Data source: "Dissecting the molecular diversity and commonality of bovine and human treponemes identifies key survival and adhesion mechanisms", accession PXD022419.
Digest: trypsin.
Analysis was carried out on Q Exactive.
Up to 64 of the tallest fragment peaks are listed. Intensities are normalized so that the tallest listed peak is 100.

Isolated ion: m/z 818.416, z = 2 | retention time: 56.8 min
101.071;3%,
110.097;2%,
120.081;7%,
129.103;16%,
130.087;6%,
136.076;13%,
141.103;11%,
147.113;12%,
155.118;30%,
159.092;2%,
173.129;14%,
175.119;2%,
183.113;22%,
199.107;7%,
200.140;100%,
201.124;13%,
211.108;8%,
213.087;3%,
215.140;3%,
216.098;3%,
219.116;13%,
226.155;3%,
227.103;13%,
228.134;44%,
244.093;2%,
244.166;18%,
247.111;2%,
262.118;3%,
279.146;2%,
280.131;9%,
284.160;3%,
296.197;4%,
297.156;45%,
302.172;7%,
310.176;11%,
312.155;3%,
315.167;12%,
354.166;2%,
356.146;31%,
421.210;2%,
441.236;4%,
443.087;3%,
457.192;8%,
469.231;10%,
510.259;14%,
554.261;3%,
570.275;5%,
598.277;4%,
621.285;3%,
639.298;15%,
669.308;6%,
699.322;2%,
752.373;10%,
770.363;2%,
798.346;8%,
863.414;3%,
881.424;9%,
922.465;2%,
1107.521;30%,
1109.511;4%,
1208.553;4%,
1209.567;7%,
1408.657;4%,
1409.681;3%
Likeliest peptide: NISITPEEIEAEYK - 99%
Modifications: none
Chemical formula: C72H114N16O27
Calculated monoisotopic mass: 1634.8039 Da
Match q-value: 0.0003
Source protein: Trigger factor (tig, A0AAE6M8H5)
Location: 385-398
Measured neutral mass: 1634.817 Da
Identified fragments:
| m/z | ion |
|---|---|
| 129.103 | y1-H2O |
| 130.087 | y1-NH3 |
| 136.076 | imm Y |
| 147.113 | y1 |
| 173.129 | IS-CO internal |
| 183.113 | IS-H2O internal |
| 199.107 | TP internal |
| 200.140 | a2 |
| 201.124 | IS internal |
| 211.108 | b2-NH3 |
| 215.140 | IT internal |
| 227.103 | PE internal |
| 228.134 | b2 |
| 284.160 | SIT-H2O internal |
| 297.156 | b3-H2O |
| 302.172 | SIT internal |
| 310.176 | y2 |
| 315.167 | b3 |
| 356.146 | PEE internal |
| 421.210 | y3-H2O |
| 441.236 | ITPE internal |
| 457.192 | TPEE internal |
| 469.231 | PEEI internal |
| 510.259 | y4 |
| 554.261 | y9++ |
| 621.285 | y5-H2O |
| 639.298 | y5 |
| 669.308 | PEEIEA internal |
| 752.373 | y6 |
| 863.414 | y7-H2O |
| 881.424 | y7 |
| 1107.521 | y9 |
| 1208.553 | y10 |
| 1408.657 | y12 |